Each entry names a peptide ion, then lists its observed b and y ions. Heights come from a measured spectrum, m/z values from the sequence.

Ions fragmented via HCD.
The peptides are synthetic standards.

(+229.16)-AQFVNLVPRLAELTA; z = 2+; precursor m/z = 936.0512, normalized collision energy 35
191.1026 (1100) "y(2)"; 301.2073 (8701) "b(1)"; 429.2659 (8799) "b(2)"; 576.3343 (7002) "b(3)"; 627.8796 (2500) "b(9)^2+"
675.4027 (4099) "b(4)"; 684.4217 (600) "b(10)^2+"; 719.9402 (800) "b(11)^2+"; 773.4516 (900) "y(7)"; 784.4615 (7500) "b(12)^2+"
789.4457 (7002) "b(5)"; 841.0035 (3201) "b(13)^2+"; 870.5043 (7300) "y(8)"; 891.5274 (2400) "b(14)^2+"; 902.5297 (7500) "b(6)"
969.5728 (3000) "y(9)"; 1001.5981 (10000) "b(7)"; 1082.6569 (1700) "y(10)"; 1196.6997 (4800) "y(11)"; 1295.7682 (4099) "y(12)"
1442.8365 (3101) "y(13)"; 1570.8951 (2400) "y(14)"

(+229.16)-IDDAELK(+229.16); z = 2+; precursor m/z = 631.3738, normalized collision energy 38
343.2543 (3301) "b(1)"; 376.2757 (5898) "y(1)"; 458.2812 (5400) "b(2)"; 489.3598 (4199) "y(2)"; 573.3082 (10000) "b(3)"
618.4024 (1600) "y(3)"; 644.3453 (2000) "b(4)"; 689.4395 (5801) "y(4)"; 773.3879 (4299) "b(5)"; 804.4664 (2700) "y(5)"
886.4719 (1700) "b(6)"; 919.4934 (2700) "y(6)"

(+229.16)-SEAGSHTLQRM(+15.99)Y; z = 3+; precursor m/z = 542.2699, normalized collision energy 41
182.0812 (500) "y(1)"; 317.2022 (800) "b(1)"; 399.7008 (1200) "b(6)^2+"; 446.2448 (3799) "b(2)"; 450.2246 (1700) "b(7)^2+"
506.7667 (300) "b(8)^2+"; 517.2819 (3101) "b(3)"; 570.7960 (500) "b(9)^2+"; 574.3034 (7100) "b(4)"; 613.2762 (400) "y(4)"
661.3354 (10000) "b(5)"; 726.3604 (900) "y(5)"; 798.3943 (400) "b(6)"; 827.4080 (900) "y(6)"

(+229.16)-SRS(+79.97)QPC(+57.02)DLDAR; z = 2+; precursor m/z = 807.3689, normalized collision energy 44
175.1190 (2500) "y(1)"; 246.1561 (10000) "y(2)"; 317.2022 (400) "b(1)"; 473.3033 (800) "b(2)"; 474.2671 (1200) "y(4)"
846.3774 (600) "y(7)"; 1025.4437 (300) "b(6)"

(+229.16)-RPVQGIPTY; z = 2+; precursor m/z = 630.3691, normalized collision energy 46
182.0812 (3799) "y(1)"; 283.1288 (6401) "y(2)"; 355.7292 (3401) "b(4)^2+"; 380.1816 (1700) "y(3)"; 384.2399 (7202) "b(5)^2+"
386.2713 (6899) "b(1)"; 440.7820 (500) "b(6)^2+"; 483.3241 (600) "b(2)"; 489.3083 (200) "b(7)^2+"; 582.3925 (2400) "b(3)"
710.4510 (3501) "b(4)"; 767.4725 (10000) "b(5)"; 880.5566 (700) "b(6)"

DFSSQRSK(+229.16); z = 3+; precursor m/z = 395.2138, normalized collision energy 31
263.1026 (300) "b(2)"; 310.2081 (200) "y(3)^2+"; 374.2374 (400) "y(4)^2+"; 376.2757 (500) "y(1)"; 417.7534 (2100) "y(5)^2+"
461.2694 (10000) "y(6)^2+"; 463.3078 (600) "y(2)"; 534.8036 (300) "y(7)^2+"

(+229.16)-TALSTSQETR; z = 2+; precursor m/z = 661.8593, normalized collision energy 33
175.1190 (3708) "y(1)"; 276.1666 (10000) "y(2)"; 331.2179 (2581) "b(1)"; 402.2550 (2742) "b(2)"; 515.3391 (2581) "b(3)"
602.3711 (1613) "b(4)"; 620.2998 (484) "y(5)"; 703.4188 (968) "b(5)"; 721.3475 (645) "y(6)"; 790.4508 (806) "b(6)"
808.3795 (2097) "y(7)"; 918.5094 (1451) "b(7)"; 921.4636 (1451) "y(8)"; 992.5007 (2258) "y(9)"; 1047.5520 (5000) "b(8)"
1148.5996 (968) "b(9)"

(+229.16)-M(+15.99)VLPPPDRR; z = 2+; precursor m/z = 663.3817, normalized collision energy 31
175.1190 (10000) "y(1)"; 331.2201 (6802) "y(2)"; 377.2056 (900) "b(1)"; 476.2740 (1100) "b(2)"; 576.3259 (1300) "b(8)^2+"
589.3581 (5200) "b(3)"; 640.3525 (500) "y(5)"; 737.4053 (2600) "y(6)"; 850.4894 (500) "y(7)"; 949.5578 (600) "y(8)"
995.5433 (3101) "b(7)"; 1151.6444 (2800) "b(8)"

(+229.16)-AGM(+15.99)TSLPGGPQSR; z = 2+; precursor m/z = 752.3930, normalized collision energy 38
175.1190 (3799) "y(1)"; 262.1510 (800) "y(2)"; 301.2073 (5000) "b(1)"; 349.6826 (100) "y(7)^2+"; 358.2288 (2600) "b(2)"
390.2096 (100) "y(3)"; 487.2623 (900) "y(4)"; 500.2645 (200) "y(10)^2+"; 505.2642 (600) "b(3)"; 544.2838 (700) "y(5)"
606.3119 (300) "b(4)"; 693.3439 (1500) "b(5)"; 698.3580 (10000) "y(7)"; 806.4280 (2000) "b(6)"; 811.4421 (1200) "y(8)"
898.4741 (5200) "y(9)"; 960.5022 (200) "b(8)"; 999.5218 (1801) "y(10)"; 1017.5236 (400) "b(9)"; 1203.5786 (300) "y(12)"
1242.6350 (100) "b(11)"

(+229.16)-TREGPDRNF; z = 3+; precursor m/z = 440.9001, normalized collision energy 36
166.0863 (1169) "y(1)"; 244.1631 (2338) "b(2)^2+"; 308.6844 (1039) "b(3)^2+"; 324.6586 (649) "y(5)^2+"; 331.2179 (909) "b(1)"
337.1952 (1948) "b(4)^2+"; 436.2303 (3118) "y(3)"; 443.2350 (10000) "b(6)^2+"; 495.7412 (519) "y(8)^2+"; 521.2856 (649) "b(7)^2+"
551.2573 (2078) "y(4)"; 648.3100 (3506) "y(5)"; 705.3315 (4155) "y(6)"; 834.3741 (1428) "y(7)"; 885.4628 (649) "b(6)"